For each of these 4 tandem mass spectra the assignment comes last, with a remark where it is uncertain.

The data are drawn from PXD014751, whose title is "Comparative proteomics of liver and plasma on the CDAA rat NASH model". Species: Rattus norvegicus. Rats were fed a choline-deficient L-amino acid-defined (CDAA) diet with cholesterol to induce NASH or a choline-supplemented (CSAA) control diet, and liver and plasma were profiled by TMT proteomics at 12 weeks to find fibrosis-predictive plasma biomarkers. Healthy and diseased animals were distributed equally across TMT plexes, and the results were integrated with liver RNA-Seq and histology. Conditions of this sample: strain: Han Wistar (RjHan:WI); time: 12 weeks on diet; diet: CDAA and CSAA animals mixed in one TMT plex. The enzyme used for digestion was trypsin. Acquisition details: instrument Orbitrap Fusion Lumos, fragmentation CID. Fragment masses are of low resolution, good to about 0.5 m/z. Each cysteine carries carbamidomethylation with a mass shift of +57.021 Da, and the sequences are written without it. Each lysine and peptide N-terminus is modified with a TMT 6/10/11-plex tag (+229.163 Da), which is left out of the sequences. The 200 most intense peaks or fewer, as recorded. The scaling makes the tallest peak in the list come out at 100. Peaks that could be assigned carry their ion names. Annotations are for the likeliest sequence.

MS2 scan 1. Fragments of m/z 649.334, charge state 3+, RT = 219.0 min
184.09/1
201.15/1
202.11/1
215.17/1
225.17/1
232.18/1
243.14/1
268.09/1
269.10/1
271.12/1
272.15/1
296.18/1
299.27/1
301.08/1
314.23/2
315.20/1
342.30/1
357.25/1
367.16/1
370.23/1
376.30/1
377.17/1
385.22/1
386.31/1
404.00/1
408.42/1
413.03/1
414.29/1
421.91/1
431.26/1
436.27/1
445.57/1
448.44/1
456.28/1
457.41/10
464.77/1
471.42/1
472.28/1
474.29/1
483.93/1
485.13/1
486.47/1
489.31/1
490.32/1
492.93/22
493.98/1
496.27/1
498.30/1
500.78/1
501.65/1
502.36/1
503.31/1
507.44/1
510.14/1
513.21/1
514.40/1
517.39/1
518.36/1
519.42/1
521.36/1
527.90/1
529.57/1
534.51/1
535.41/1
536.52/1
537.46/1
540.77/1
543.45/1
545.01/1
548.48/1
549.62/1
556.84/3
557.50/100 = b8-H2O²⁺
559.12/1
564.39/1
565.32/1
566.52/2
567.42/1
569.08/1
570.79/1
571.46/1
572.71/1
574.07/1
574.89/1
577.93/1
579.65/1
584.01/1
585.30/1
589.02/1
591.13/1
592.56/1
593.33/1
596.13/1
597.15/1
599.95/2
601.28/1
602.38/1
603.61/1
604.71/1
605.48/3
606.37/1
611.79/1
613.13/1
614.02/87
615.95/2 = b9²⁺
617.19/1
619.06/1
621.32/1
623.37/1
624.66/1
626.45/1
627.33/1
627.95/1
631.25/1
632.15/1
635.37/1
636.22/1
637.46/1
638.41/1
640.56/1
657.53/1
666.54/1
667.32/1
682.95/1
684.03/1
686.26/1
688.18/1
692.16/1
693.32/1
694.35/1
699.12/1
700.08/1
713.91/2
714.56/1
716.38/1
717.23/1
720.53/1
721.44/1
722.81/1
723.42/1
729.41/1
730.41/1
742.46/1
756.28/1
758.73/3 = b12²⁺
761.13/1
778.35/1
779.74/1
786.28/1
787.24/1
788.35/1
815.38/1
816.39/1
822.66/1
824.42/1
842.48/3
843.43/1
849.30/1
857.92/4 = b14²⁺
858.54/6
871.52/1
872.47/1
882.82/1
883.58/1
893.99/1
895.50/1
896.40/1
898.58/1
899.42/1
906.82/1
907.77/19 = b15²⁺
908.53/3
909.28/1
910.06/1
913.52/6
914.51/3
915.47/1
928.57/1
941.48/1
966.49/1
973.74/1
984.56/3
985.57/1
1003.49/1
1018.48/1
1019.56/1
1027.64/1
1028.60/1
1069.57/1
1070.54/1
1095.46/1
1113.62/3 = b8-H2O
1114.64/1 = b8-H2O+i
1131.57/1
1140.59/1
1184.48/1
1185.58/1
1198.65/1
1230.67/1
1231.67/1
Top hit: NEEDATELVTLAQAVN, low

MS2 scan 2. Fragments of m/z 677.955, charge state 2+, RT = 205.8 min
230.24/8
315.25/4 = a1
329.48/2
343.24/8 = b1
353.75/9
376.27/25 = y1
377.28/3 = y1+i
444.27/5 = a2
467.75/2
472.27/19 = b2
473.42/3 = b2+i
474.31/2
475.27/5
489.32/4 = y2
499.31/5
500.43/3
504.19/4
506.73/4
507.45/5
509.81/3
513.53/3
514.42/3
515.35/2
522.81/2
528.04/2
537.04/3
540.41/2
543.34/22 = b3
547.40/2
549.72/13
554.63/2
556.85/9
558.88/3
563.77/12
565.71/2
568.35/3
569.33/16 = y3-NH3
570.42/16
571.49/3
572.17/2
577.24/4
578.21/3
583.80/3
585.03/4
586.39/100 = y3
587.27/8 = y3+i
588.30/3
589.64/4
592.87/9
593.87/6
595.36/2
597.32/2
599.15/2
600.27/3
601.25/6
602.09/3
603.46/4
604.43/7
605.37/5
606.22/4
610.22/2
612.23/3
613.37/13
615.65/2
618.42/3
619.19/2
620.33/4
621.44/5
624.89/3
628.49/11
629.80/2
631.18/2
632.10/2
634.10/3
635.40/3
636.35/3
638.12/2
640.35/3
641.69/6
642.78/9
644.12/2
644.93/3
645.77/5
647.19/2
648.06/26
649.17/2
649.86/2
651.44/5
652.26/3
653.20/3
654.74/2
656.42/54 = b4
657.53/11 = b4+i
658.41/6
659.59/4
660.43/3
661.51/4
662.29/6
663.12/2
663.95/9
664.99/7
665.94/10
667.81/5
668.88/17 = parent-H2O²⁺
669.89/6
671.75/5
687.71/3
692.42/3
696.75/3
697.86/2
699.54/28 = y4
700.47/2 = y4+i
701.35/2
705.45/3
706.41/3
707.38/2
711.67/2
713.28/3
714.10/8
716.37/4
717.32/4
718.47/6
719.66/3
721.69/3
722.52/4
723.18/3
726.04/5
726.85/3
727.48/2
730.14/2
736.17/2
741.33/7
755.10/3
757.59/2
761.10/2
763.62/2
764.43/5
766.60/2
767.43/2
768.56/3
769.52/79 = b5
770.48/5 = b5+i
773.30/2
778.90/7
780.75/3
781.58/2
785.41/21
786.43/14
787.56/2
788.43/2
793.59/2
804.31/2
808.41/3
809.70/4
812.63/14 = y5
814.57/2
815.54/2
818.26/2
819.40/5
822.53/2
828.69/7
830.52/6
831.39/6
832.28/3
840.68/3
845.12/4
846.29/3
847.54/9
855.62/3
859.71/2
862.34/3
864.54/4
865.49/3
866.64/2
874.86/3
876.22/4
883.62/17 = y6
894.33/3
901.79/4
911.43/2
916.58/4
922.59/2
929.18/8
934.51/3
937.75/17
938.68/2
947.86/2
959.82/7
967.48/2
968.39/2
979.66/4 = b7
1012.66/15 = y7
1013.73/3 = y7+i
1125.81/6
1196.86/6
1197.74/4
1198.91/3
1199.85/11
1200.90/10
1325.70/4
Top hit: LEALLPLK, very high
Calculated mass: 1353.9001 Da | From protein: Fatty acid synthase (Fasn, P12785) | Protein positions: 2378-2385 | Residues the ladder does not order: none

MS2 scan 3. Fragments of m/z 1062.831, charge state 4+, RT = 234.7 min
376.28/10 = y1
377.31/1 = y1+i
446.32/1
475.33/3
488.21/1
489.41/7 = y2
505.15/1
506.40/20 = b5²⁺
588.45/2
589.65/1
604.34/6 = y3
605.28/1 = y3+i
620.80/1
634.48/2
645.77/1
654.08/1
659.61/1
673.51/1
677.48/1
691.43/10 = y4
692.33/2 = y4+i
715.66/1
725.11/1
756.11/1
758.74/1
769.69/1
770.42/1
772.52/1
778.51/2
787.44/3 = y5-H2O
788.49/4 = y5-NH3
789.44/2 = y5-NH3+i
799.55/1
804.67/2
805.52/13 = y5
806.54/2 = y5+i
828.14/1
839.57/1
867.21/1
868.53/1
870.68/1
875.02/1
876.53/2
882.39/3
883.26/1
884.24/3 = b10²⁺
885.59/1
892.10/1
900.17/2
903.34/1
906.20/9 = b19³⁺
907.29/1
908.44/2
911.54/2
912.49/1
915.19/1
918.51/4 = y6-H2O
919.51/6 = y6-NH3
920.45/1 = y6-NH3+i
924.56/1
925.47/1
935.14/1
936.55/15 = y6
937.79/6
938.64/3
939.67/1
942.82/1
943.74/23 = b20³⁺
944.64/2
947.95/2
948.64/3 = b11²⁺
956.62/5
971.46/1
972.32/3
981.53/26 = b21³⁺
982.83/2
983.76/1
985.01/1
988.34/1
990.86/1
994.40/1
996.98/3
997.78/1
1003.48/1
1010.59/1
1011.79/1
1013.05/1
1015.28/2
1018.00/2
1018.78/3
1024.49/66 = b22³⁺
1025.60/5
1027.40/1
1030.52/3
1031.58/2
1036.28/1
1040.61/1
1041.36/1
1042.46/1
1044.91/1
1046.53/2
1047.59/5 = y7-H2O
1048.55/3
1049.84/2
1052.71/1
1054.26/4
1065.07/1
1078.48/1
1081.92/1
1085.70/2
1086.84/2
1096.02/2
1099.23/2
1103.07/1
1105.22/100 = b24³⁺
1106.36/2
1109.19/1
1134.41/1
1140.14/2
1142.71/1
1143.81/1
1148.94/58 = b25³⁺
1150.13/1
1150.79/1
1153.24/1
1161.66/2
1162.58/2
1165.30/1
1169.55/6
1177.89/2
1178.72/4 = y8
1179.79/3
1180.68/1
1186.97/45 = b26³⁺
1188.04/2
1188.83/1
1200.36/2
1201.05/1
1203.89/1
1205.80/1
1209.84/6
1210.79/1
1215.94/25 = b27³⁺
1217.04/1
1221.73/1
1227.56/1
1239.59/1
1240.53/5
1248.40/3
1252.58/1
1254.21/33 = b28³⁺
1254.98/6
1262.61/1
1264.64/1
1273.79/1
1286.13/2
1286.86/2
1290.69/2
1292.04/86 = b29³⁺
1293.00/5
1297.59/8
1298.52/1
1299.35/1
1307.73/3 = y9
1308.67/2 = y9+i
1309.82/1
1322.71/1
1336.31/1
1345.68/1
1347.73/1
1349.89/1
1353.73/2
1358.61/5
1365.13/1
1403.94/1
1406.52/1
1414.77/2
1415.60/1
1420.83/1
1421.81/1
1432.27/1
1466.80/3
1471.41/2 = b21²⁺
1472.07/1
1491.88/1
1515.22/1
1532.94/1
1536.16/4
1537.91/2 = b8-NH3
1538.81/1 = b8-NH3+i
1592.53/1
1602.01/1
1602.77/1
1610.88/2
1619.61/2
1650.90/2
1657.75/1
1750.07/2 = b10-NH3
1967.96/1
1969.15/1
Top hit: IVKPN[+0.9840]GEKPDEFESGISQALLELEMNSDLK, very high
Calculated mass: 4247.3058 Da | From protein: Small ribosomal subunit protein eS7 (Rps7, P62083) | Protein positions: 8-37 | Residues the ladder does not order: I1-N5, G6-D10, F12-A19, L23-E24

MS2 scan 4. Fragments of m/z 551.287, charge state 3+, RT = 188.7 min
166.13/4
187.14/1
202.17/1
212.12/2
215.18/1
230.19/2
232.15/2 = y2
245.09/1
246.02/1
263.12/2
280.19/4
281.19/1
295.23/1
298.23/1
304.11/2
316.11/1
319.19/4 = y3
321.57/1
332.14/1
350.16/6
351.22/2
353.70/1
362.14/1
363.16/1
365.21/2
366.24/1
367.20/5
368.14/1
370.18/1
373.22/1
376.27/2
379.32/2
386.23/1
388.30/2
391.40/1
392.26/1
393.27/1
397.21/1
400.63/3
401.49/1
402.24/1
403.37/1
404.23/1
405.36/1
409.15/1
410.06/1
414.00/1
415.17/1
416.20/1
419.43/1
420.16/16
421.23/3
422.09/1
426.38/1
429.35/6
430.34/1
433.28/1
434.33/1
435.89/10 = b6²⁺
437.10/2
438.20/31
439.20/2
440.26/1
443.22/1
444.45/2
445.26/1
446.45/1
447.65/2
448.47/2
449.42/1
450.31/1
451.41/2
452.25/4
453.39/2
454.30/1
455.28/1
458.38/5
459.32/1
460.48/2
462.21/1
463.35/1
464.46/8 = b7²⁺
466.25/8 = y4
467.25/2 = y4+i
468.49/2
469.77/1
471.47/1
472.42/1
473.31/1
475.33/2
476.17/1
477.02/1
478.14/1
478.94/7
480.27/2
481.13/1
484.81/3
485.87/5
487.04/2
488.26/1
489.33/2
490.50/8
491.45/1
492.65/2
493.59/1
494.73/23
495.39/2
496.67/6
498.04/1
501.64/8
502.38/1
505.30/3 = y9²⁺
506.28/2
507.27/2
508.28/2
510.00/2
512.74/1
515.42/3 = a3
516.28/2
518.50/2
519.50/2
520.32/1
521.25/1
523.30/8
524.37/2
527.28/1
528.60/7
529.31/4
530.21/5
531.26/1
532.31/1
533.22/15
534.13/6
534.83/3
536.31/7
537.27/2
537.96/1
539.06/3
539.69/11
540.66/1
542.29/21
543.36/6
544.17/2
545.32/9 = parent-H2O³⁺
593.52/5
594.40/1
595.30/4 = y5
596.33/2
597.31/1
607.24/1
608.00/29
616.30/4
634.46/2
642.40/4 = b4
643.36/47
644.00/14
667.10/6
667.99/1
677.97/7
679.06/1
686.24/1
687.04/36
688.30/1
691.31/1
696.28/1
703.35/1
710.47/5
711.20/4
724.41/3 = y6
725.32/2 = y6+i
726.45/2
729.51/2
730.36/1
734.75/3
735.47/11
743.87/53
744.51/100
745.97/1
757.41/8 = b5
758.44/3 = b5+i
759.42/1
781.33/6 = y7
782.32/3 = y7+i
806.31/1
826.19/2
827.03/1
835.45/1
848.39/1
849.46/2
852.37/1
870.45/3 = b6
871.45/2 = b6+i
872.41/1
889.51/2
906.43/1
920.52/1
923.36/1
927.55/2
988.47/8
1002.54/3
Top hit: EALVDLGEEFSGR isolated at M+1, high
Calculated mass: 1649.8464 Da | From protein: Cytochrome P450 2C11 (Cyp2c11, P08683) | Protein positions: 85-97 | Residues the ladder does not order: E1-V4, G12-R13